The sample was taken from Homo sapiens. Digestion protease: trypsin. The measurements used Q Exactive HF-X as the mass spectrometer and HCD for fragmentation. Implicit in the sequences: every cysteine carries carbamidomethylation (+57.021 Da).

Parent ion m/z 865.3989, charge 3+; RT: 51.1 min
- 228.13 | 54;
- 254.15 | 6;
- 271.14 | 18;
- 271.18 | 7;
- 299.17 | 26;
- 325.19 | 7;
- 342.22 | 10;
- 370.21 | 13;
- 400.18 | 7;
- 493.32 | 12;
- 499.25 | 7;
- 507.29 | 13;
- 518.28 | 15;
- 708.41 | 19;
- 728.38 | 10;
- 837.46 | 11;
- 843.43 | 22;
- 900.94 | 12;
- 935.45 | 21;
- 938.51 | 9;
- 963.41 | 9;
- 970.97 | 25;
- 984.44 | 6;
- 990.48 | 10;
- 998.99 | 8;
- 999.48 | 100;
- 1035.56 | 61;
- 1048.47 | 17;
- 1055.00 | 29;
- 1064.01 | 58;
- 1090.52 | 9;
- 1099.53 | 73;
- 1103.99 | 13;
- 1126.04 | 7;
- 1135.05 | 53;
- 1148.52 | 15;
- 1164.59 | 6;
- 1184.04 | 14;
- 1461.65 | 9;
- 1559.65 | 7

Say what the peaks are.
999.48 y19-H3PO4 2+ | 1099.53 y21-H3PO4 2+ | 1035.56 y10 | 1064.01 y20-H3PO4 2+ | 228.13 b3 | 1135.05 y22-H3PO4 2+ | 299.17 b4 | 970.97 y18-H3PO4 2+ | 843.43 y15 2+ | 935.45 y17-H3PO4 2+ | 708.41 y7 | 1048.47 y19 2+ | 1148.52 y21 2+ | 518.28 y10 2+ | 1184.04 y22 2+ | 370.21 b5 | 1103.99 y20-H2O 2+ | 900.94 y16 2+ | 493.32 y5 | 837.46 y8 | 342.22 a5 | 728.38 y13 2+ | 1461.65 b15-H3PO4 | 938.51 y9 | 499.25 b6 | 271.18 a4 | 1559.65 b15 | 1164.59 y11 | 984.44 y17 2+

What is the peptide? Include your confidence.
GAVAAEGAS(ph)DTER(+6)EEPTESQGLAAR(+6)
Reliability: 99%

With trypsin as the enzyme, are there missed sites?
It has none.

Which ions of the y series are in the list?
y5, y7, y8, y9, y10, y11, y13, y15, y16, y17, y19, y21 and y22.